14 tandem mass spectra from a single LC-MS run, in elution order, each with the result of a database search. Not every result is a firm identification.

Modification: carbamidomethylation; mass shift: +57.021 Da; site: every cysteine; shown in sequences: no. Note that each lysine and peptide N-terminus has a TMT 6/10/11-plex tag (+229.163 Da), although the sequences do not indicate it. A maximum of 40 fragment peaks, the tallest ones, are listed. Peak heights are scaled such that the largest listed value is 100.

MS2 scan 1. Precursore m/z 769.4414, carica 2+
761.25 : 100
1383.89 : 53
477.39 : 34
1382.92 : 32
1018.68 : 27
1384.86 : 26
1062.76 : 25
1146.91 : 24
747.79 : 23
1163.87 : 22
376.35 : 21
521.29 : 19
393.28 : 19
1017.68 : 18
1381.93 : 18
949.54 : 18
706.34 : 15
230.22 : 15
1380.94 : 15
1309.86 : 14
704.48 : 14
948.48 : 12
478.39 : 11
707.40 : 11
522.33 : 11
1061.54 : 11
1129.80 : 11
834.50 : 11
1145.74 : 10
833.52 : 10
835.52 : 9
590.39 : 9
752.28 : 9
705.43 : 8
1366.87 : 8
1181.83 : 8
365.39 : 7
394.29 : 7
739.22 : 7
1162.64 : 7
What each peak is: y2 (477.39); y1 (376.35); b2 (521.29); b1 (393.28); y7 (1017.68); b4 (706.34); y4 (704.48); b6 (948.48); y2 13C (478.39); b7 (1061.54); b5 (834.50); y8 (1145.74); y3 (590.39); y4 13C (705.43); a1 (365.39); b1 13C (394.29); b8 (1162.64)
Candidate sequences: {"YQGQQNITK": "99%"}
Modified residues: only the fixed ones
Protein's organism: Paratrimastix pyriformis
Stretches of unproven order: G3-Q4

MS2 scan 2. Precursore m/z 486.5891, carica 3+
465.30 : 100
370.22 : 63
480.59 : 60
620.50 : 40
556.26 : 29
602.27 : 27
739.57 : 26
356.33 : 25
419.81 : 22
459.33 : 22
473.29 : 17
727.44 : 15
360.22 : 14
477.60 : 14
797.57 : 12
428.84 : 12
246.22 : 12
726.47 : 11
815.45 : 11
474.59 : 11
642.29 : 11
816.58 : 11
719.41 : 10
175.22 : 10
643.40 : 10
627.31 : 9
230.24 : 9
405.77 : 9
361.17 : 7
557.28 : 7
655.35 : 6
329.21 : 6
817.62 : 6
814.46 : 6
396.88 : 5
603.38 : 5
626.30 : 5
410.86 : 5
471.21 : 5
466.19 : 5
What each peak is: b4 2+ (370.22); parent-H2O 3+ (480.59); y5 (620.50); b3 (602.27); b4 (739.57); b5 2+ (419.81); a2 (459.33); y4 (473.29); y6 2+ (360.22); y7 2+ (428.84); b9 2+ (642.29); y6 (719.41); y1 (175.22); b5-H2O 2+ (410.86)
Candidate sequences: {"WADHVM[+15.9949]ANLR": "98%"}
Modified residues: oxidation on M6
Protein's organism: Paratrimastix pyriformis
Stretches of unproven order: W1-D3, A7-L9

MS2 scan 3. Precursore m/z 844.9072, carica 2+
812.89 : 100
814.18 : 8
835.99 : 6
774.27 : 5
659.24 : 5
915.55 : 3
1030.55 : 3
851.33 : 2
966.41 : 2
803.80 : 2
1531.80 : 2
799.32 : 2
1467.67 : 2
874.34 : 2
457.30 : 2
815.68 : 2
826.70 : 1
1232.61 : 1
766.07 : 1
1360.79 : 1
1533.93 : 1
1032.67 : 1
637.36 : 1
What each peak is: parent-H2O 2+ (835.99); b6 (774.27); b5 (659.24); y5 (915.55); y6 (1030.55); b3 (457.30); y3 (637.36)
Candidate sequences: {"GGISDDMM[+15.9949]CTK": "60%", "GGISDDM[+15.9949]MCTK": "30%"}
Same sequence; the site is what is uncertain.

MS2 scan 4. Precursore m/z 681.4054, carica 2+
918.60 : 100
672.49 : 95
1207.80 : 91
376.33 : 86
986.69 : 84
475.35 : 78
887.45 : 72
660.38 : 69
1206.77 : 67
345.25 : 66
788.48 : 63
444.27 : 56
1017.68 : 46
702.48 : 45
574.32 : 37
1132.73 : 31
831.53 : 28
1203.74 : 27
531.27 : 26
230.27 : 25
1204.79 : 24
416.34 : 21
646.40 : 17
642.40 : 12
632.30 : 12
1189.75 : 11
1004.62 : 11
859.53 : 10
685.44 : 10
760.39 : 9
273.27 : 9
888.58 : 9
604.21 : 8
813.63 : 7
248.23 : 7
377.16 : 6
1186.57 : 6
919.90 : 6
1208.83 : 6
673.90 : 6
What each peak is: y6 (918.60); parent-H2O 2+ (672.49); y1 (376.33); b7 (986.69); y2 (475.35); b6 (887.45); b4 (660.38); b1 (345.25); b5 (788.48); b2 (444.27); y7 (1017.68); y4 (702.48); y3 (574.32); y5 (831.53); b3 (531.27); a2 (416.34); b4-H2O (642.40); a6 (859.53); y4-NH3 (685.44); a5 (760.39); b6 13C (888.58); y5-H2O (813.63); y1 13C (377.16)
Candidate sequences: {"DVSEQVVK": "99%"}
Modified residues: only the fixed ones
Protein's organism: Paratrimastix pyriformis
Stretches of unproven order: none

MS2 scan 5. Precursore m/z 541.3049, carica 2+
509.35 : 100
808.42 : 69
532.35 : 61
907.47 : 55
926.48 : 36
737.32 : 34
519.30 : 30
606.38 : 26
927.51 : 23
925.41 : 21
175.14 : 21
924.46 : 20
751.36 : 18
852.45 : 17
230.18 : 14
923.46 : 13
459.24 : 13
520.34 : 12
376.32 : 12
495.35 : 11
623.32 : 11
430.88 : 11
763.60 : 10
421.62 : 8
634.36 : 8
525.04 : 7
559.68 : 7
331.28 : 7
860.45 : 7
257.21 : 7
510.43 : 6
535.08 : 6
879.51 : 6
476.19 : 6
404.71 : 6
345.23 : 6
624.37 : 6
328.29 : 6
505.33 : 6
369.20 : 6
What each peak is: b5 (808.42); parent-H2O 2+ (532.35); b6 (907.47); b4 (737.32); b3 (606.38); y1 (175.14); y6 (751.36); b2 (459.24); y6 2+ (376.32); y5 (623.32); b1 (331.28); y2-NH3 (257.21); a6 (879.51); y4 (476.19); y3 (345.23); y5 13C (624.37); y3-NH3 (328.29)
Candidate sequences: {"TQFMAVR": "99%"}
Modified residues: only the fixed ones
Protein's organism: Paratrimastix pyriformis
Stretches of unproven order: none

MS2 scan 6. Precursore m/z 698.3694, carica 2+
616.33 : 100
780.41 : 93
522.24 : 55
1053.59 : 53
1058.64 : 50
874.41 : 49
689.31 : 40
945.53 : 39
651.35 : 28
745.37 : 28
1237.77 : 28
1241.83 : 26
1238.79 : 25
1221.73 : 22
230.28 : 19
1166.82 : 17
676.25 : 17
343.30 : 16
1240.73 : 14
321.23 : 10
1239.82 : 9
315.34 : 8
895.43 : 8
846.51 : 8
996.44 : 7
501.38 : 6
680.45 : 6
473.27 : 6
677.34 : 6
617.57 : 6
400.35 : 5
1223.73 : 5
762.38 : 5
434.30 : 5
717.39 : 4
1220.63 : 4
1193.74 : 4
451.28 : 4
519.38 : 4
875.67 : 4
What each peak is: b4 (616.33); y6 (780.41); y4 (522.24); y9 (1053.59); b8 (1058.64); b6 (874.41); parent-H2O 2+ (689.31); b7 (945.53); y5 (651.35); b5 (745.37); b9 (1221.73); b1 (343.30); y2-NH3 (321.23); a1 (315.34); y7 (895.43); a6 (846.51); y8 (996.44); b3 (501.38); a3 (473.27); b2 (400.35); y6-H2O (762.38); y3-NH3 (434.30); a5 (717.39); a9 (1193.74); y3 (451.28)
Candidate sequences: {"LGTDEEALYR": "99%"}
Modified residues: only the fixed ones
Protein's organism: Paratrimastix pyriformis
Stretches of unproven order: none

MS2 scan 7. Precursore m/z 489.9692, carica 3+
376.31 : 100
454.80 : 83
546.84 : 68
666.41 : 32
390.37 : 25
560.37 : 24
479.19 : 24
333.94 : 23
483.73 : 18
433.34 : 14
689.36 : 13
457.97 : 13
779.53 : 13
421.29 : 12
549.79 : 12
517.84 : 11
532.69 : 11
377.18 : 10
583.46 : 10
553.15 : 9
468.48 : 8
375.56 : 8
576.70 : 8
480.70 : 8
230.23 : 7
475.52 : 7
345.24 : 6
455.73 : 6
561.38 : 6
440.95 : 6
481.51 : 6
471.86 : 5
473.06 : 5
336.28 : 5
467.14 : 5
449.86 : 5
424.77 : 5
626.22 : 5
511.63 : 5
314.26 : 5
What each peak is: y1 (376.31); b6 2+ (454.80); b8 2+ (546.84); b4 (666.41); b5 2+ (390.37); y3 (560.37); b4 2+ (333.94); y4 (689.36); b5 (779.53); y1 13C (377.18); y4 2+ (345.24); y3 13C (561.38); y4-H2O 2+ (336.28)
Candidate sequences: {"HADLIEALK": "99%"}
Modified residues: only the fixed ones
Protein's organism: Paratrimastix pyriformis
Stretches of unproven order: H1-L4, A7-L8

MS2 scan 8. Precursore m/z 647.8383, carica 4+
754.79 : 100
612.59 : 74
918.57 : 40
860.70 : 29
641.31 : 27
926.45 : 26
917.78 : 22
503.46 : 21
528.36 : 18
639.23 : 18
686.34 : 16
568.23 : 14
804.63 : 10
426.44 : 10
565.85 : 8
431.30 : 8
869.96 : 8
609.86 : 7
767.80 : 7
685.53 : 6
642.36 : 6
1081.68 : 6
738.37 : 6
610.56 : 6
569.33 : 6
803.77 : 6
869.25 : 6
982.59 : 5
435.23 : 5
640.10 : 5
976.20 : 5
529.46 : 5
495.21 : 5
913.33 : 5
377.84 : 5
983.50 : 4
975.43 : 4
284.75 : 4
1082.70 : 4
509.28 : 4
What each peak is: y13 2+ (754.79); y16 3+ (612.59); b14 2+ (860.70); b4 or y11-H2O 2+ (641.31); b15 2+ (926.45); y16 2+ or b15-NH3 2+ (917.78); y13 3+ (503.46); b3 (528.36); y5 (639.23); y4 (568.23); b6 2+ or y7-H2O 2+ (426.44); y3 (431.30); b9 2+ (609.86); b8 (1081.68); y6 (738.37); y4 13C (569.33); b7 (982.59); y7 2+ (435.23); y5 13C (640.10); b3 13C (529.46); b16 2+ (975.43); y4 2+ (284.75); b8 13C (1082.70)
Candidate sequences: {"QLGILPMVHAEDGEMVAHQQR": "99%"}
Modified residues: only the fixed ones
Protein's organism: Paratrimastix pyriformis
Stretches of unproven order: Q1-G3, P6-M7, A10-E14, Q19-R21

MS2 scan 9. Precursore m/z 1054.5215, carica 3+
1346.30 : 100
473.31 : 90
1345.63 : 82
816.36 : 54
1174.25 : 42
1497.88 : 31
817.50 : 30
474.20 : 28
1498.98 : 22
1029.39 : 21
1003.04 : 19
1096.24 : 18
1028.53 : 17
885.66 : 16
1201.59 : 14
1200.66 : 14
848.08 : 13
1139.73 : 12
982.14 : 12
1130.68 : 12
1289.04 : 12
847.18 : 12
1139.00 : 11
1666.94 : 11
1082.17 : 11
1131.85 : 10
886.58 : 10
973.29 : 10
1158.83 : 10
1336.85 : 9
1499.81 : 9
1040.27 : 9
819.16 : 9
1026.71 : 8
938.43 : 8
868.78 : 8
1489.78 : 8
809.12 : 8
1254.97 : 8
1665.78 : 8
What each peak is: y2 (473.31); b5 (816.36); y11 (1497.88); b5 13C (817.50); y2 13C (474.20); y11 13C (1498.98); b7 (1028.53); y6 (885.66); b9 (1200.66); b18 2+ (1139.00); y6 13C (886.58); y8 (1158.83); b15 2+ (938.43); y13 2+ (868.78); y12-H2O 2+ (809.12)
Candidate sequences: {"VWGEDPDATPETHPIEWSPEADPK": "90%"}
Modified residues: only the fixed ones
Protein's organism: Paratrimastix pyriformis
Stretches of unproven order: V1-D5, P6-D7, A8-T9, P10-E11, T12-H13, P14-I15, W17-S18, P19-D22, P23-K24

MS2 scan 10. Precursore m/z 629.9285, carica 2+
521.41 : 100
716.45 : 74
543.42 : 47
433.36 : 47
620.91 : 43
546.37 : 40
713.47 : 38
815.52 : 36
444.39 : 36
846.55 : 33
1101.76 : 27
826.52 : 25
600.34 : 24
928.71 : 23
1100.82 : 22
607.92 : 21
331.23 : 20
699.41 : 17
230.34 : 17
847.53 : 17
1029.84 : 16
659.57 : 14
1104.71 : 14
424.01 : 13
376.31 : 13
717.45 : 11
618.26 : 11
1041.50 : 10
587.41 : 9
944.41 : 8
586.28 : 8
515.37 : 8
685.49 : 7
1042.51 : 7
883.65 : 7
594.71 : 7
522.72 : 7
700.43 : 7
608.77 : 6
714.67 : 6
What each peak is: y5 (716.45); b3 (543.42); y2 (433.36); parent-H2O 2+ (620.91); y3 (546.37); b5 (713.47); y6 (815.52); b2 (444.39); b6 (826.52); b4 (600.34); y7 (928.71); b1 (331.23); y5-NH3 (699.41); y4 (659.57); y1 (376.31); y5 13C (717.45); a3 (515.37); a5 (685.49); b7 (883.65); y5-NH3 13C (700.43)
Candidate sequences: {"TLVGLLGK": "99%"}
Modified residues: only the fixed ones
Protein's organism: Paratrimastix pyriformis
Stretches of unproven order: none

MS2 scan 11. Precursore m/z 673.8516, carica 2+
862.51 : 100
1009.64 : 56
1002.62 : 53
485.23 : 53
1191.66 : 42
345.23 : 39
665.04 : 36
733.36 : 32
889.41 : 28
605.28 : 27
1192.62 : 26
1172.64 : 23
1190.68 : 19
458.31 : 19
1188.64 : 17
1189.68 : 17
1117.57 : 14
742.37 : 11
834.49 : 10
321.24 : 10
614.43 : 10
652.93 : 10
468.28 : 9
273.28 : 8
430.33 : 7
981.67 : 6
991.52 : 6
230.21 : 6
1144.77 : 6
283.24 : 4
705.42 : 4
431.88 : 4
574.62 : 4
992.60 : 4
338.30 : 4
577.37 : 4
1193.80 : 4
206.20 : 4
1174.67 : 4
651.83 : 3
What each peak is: b5 (862.51); b6 (1009.64); y7 (1002.62); y3 (485.23); b1 (345.23); parent-H2O 2+ (665.04); b4 (733.36); y6 (889.41); b3 (605.28); b7 (1172.64); b2 (458.31); y5 (742.37); a5 (834.49); y2-NH3 (321.24); y4 (614.43); y3-NH3 (468.28); a2 (430.33); b6-H2O (991.52); a4 (705.42); y2 (338.30); a3 (577.37)
Candidate sequences: {"DLFQEFYR": "99%"}
Modified residues: only the fixed ones
Protein's organism: Paratrimastix pyriformis
Stretches of unproven order: none

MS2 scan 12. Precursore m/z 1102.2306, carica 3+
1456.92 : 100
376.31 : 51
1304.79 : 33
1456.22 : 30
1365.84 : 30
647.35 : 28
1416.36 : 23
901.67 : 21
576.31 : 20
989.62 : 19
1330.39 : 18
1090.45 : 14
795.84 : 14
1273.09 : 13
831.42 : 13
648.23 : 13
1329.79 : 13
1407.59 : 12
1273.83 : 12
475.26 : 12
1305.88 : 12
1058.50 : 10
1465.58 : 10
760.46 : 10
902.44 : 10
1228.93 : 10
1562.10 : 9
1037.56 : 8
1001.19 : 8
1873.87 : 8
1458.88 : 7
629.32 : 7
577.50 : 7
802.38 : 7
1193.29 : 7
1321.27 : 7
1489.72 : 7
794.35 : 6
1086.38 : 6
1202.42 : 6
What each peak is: y1 (376.31); b10 (1304.79); b27-H2O 2+ (1456.22); y4 or b3 (647.35); b15 2+ (901.67); y3 (576.31); y8 (989.62); b23 2+ (1273.09); y6 (831.42); y25 2+ or b24 2+ (1329.79); y2 (475.26); b10 13C (1305.88); b27 2+ (1465.58); y5 (760.46); b22-H2O 2+ or b22-NH3 2+ (1228.93); y18 2+ (1001.19); y3 13C (577.50); b21-H2O 2+ (1193.29); b12 (1489.72); b8-H2O (1086.38); b21 2+ (1202.42)
Candidate sequences: {"CQEAGDVDSLGQLQAAEAQDSAALATVK": "90%"}
Modified residues: only the fixed ones
Protein's organism: Paratrimastix pyriformis
Stretches of unproven order: C1-L10, G11-Q12, L13-A15, A16-D20, L24-A25

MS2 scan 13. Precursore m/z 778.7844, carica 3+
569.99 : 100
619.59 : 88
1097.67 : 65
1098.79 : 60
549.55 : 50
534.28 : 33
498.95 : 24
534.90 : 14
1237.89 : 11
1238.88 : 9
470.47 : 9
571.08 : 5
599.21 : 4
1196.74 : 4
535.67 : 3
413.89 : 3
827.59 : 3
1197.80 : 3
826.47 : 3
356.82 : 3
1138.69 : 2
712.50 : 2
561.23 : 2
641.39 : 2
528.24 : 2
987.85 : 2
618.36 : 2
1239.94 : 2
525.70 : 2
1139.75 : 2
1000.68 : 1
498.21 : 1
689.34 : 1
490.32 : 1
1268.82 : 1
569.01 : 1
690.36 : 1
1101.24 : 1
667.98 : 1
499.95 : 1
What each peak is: b11 2+ (569.99); b12 2+ (619.59); y11 (1097.67); y11 2+ (549.55); b10 2+ (534.28); b9 2+ (498.95); b12 (1237.89); b12 13C (1238.88); b8 2+ (470.47); y12 2+ (599.21); y12 (1196.74); b7 2+ (413.89); y12 13C (1197.80); b7 (826.47); b6 2+ (356.82); b11 (1138.69); b6 (712.50); b5 (641.39); b11 13C (1139.75)
Candidate sequences: {"AGAVLANLGAAVPPTLSAGLADR": "90%"}
Modified residues: only the fixed ones
Protein's organism: Paratrimastix pyriformis
Stretches of unproven order: A1-L5, P13-R23

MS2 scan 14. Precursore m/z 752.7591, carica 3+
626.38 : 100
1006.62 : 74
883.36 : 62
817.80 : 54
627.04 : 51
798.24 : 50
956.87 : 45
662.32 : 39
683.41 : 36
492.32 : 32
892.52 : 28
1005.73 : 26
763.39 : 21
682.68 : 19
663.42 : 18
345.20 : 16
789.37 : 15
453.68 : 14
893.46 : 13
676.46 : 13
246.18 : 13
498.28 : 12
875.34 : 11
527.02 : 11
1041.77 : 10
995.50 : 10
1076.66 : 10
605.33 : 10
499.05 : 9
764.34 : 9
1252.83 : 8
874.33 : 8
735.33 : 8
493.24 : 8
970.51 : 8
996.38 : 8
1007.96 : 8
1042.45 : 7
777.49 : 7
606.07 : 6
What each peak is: b10 2+ (626.38); b15 2+ (883.36); b14-H2O 2+ (817.80); b13 2+ (798.24); b16 2+ (956.87); y6 (662.32); y4 (492.32); y8 (892.52); y9 (1005.73); y7 (763.39); y6 13C (663.42); y3 (345.20); y8 13C (893.46); b4 (676.46); y2 (246.18); b7 2+ (498.28); b8 2+ (527.02); b18 2+ (1041.77); b7 (995.50); y10 (1076.66); y5 (605.33); y7 13C (764.34); y4 13C (493.24); b7 13C (996.38); b5 (777.49)
Candidate sequences: {"LSFVTFAGQALETGLFVAR": "99%"}
Modified residues: only the fixed ones
Protein's organism: Paratrimastix pyriformis
Stretches of unproven order: L1-V4, F6-A7

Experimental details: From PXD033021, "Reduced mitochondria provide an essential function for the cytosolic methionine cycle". Sample species: Paratrimastix pyriformis. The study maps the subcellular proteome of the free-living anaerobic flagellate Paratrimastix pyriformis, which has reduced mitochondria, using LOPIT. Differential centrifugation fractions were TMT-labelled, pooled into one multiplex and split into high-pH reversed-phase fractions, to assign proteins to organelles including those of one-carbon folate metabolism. Sample details: material: cells; tmt channels: differential centrifugation subcellular fractions (LOPIT). The peptides come from proteins digested with trypsin. Note that the data were acquired on Orbitrap Fusion with CID fragmentation. Low-resolution MS/MS; allow 0.5 m/z on fragment masses.